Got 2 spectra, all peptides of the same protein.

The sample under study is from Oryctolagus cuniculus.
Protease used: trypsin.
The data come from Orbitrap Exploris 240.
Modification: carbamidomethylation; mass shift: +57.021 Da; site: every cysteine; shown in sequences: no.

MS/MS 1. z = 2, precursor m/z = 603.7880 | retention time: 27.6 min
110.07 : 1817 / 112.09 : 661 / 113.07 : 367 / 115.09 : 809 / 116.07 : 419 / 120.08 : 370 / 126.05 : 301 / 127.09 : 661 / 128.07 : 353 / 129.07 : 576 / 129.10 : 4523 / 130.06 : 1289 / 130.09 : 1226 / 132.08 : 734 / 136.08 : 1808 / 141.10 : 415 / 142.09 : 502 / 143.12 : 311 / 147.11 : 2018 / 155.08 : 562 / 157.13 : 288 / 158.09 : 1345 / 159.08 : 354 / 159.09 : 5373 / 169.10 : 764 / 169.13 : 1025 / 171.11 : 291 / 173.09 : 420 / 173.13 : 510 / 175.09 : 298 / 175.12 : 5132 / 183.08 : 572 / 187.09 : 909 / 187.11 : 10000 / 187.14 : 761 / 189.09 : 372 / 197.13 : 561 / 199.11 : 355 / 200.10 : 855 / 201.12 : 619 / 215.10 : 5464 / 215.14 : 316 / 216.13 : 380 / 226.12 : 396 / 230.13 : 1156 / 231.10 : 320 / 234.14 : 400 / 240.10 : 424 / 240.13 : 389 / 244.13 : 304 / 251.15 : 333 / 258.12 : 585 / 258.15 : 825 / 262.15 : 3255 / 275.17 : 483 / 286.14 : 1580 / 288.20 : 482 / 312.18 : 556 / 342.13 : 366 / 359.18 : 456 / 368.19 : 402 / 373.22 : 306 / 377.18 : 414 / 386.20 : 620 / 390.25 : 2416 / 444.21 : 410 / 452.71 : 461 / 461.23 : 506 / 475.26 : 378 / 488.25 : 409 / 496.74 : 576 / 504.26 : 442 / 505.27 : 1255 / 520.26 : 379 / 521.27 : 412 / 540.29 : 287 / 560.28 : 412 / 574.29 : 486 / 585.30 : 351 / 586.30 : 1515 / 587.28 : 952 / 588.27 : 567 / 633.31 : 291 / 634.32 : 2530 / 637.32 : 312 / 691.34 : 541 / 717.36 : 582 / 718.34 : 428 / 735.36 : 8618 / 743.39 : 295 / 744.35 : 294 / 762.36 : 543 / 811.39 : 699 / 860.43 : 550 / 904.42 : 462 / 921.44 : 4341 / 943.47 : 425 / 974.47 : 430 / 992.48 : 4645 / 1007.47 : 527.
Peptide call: DVAWTEDSKR
Confidence in the match: 99%
Assigned peaks:
- immonium R-NH3, 112.09
- int(VA-CO), 143.12
- y1-NH3, 158.09
- immonium W, 159.09
- int(VA), 171.11
- y1, 175.12
- a2, 187.11
- b2, 215.10
- int(SK), 216.13
- int(TE), 231.10
- a3, 258.15
- b3, 286.14
- y6-H2O(2+), 359.18
- y6(2+), 368.19
- y3-NH3, 373.22
- y3, 390.25
- y7-NH3(2+), 452.71
- y7(2+), 461.23
- y4-NH3, 488.25
- y8(2+), 496.74
- y4, 505.27
- y5, 634.32
- y6-H2O, 717.36
- y6-NH3, 718.34
- y6, 735.36
- y7-NH3, 904.42
- y7, 921.44
- y8-H2O, 974.47
- y8, 992.48

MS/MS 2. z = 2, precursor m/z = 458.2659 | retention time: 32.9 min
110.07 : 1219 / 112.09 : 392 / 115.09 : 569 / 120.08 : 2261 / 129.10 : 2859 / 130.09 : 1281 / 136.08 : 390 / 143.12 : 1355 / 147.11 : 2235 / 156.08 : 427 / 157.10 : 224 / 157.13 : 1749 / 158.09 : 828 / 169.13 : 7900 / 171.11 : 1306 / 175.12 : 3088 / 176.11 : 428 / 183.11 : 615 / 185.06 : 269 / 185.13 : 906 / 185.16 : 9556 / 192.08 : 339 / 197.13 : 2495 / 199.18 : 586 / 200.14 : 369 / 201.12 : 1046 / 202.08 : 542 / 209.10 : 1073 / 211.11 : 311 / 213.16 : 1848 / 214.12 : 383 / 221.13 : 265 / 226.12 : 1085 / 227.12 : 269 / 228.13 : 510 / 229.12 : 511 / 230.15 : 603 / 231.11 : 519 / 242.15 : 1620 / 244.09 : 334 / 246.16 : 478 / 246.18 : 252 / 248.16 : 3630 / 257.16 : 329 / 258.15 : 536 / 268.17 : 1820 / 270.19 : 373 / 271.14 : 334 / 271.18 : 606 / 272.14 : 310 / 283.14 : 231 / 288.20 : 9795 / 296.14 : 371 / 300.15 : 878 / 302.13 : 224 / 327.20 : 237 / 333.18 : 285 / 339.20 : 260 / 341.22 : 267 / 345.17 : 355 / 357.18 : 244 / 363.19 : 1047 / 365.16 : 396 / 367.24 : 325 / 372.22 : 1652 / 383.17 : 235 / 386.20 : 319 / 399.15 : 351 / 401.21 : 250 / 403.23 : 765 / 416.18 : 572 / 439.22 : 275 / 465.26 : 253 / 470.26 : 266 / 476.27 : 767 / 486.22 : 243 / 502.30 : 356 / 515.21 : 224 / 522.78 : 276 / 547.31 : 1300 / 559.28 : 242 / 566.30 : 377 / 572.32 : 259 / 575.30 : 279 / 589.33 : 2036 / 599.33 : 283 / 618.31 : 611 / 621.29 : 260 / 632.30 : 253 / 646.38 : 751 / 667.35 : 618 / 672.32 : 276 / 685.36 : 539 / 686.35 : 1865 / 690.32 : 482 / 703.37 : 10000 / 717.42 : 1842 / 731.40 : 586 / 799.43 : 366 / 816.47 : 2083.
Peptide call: VINSVDIR
Confidence in the match: 99%
Assigned peaks:
- immonium R-NH3, 112.09
- y1-NH3, 158.09
- y1, 175.12
- a2, 185.16
- int(IN-CO), 200.14
- int(DI-CO), 201.12
- int(NS), 202.08
- b2, 213.16
- int(IN), 228.13
- int(DI), 229.12
- y2-NH3, 271.18
- y2, 288.20
- int(SVD), 302.13
- b3, 327.20
- y3-NH3, 386.20
- y3, 403.23
- int(NSVD), 416.18
- y4, 502.30
- y5, 589.33
- y6-H2O, 685.36
- y6-NH3, 686.35
- y6, 703.37
- y7-NH3, 799.43
- y7, 816.47

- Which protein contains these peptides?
  WD repeat-containing protein 1 (WDR1, G1SHS7).

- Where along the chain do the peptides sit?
  DVAWTEDSKR (91-100), VINSVDIR (132-139).

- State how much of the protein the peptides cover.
  18 of 590 residues (3%).